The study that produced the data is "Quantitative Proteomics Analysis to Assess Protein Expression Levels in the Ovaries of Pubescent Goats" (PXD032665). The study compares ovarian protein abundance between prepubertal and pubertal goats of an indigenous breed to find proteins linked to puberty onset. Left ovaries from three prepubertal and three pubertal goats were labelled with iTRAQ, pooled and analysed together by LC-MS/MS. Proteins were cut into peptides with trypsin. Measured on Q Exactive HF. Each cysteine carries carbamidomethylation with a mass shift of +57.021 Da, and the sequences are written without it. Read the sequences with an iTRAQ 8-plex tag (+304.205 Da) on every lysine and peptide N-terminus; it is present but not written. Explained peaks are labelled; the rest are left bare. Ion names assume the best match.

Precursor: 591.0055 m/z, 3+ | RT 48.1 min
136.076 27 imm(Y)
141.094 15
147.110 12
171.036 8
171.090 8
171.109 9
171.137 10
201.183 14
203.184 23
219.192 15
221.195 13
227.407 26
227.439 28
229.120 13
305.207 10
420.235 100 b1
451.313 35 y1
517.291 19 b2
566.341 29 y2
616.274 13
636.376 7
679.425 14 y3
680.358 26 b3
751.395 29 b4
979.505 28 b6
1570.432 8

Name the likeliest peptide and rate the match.
DPYALDLIDK (confidence 99%)

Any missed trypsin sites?
Count: 0.